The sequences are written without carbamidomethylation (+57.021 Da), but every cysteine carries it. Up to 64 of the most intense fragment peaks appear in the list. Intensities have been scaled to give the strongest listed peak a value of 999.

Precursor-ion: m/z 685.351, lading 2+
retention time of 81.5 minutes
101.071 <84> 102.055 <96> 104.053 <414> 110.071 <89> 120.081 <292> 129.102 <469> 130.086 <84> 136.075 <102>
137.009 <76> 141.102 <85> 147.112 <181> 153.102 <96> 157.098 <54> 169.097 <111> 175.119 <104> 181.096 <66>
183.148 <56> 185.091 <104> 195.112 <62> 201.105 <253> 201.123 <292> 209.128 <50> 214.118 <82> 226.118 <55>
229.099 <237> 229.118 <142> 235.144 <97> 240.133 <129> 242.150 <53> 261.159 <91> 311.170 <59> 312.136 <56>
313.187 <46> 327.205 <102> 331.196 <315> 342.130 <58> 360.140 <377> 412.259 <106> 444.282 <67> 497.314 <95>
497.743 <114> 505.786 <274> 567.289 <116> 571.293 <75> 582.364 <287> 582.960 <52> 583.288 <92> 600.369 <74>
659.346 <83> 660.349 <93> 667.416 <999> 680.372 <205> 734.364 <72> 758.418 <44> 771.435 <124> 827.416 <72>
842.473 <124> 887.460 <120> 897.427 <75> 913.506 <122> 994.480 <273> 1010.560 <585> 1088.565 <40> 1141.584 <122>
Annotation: 101.071 Q immonium, 104.053 M immonium, 129.102 y1-H2O+, 130.086 y1-NH3+, 147.112 y1+, 201.105 a2+, 214.118 internal AAA, 229.099 b2+, 240.133 internal PAA, 311.170 internal PAAA, 313.187 y3-H2O+, 331.196 y3+, 342.130 b3-H2O+, 360.140 b3+, 444.282 y4+, 505.786 y10++, 567.289 internal PAAAQQ, 771.435 y7+, 842.473 y8+, 913.506 y9+, 1010.560 y10+
Rank 1: MPMPAAAQQLPSK (very high)
Modified residues: none; Chemical formula: C59H100N16O17S2; Matched intensity: 44%; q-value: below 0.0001; Measured neutral mass: 1368.687 Da; Order not fixed by the main ion series: M1-P2, A7-Q9, P11-S12

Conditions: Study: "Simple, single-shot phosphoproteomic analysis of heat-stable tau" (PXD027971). Organisms in this study: Macaca mulatta and Rattus norvegicus. Experimental condition: material: dorsolateral prefrontal cortex; time: 28.6 years of age; age group: aged; extract: heat-stable fraction, total lysate (unenriched). Enzyme used for proteolysis: trypsin. What were the spectra measured on? Q Exactive.